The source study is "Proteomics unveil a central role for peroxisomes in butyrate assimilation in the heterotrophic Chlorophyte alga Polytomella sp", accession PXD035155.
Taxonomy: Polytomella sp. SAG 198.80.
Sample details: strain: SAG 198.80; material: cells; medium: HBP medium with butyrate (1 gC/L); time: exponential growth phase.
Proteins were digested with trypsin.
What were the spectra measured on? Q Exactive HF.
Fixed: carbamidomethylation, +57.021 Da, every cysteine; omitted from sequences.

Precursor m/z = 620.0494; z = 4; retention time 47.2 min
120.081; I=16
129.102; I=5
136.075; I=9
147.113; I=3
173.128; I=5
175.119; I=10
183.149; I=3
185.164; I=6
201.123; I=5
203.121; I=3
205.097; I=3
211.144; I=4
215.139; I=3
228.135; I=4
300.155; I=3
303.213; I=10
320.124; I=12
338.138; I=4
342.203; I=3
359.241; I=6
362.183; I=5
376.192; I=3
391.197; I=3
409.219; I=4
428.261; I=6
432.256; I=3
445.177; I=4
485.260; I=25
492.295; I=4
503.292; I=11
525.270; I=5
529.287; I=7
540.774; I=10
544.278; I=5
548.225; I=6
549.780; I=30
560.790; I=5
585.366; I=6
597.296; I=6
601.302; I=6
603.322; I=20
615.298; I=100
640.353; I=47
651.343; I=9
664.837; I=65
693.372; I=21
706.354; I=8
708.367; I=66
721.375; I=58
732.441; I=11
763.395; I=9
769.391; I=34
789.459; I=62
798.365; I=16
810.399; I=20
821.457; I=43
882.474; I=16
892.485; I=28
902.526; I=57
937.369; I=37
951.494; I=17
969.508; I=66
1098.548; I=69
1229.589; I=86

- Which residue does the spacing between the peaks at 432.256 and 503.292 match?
  That is a gap of 71.036, so it matches alanine (A) (residue mass 71.037).

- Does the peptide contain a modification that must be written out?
  Modified: yes (oxidation on M5).

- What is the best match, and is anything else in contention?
  DGFVM[Oxidation]GEGAGVLVMESLEHAEKR
Confidence: very high
Other possibilities: none found

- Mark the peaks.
  120.08 = imm(F); 173.13 = internal-SL-CO; 175.12 = y1; 201.12 = internal-SL; 205.10 = internal-GF; 228.14 = internal-AGV; 303.21 = y2; 320.12 = b3; 376.19 = y6-H2O++; 432.26 = y3; 485.26 = y8++; 503.29 = y4; 540.77 = y9-H2O++; 549.78 = y9++; 615.30 = y10++; 640.35 = y5; 664.84 = y11++; 721.38 = y12++; 769.39 = y6; 882.47 = y7; 937.37 = b10; 951.49 = y8-H2O; 969.51 = y8; 1098.55 = y9; 1229.59 = y10

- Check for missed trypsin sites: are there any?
  1 found, after K22.

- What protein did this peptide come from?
  3-oxoacyl-[acyl-carrier-protein] synthase (PPAR00522_LOCUS16765, A0A7S0V9B0, Polytomella parva), residues 270 to 292.

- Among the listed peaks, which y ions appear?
  y1, y2, y3, y4, y5, y6, y7, y8, y9, y10, y11 and y12.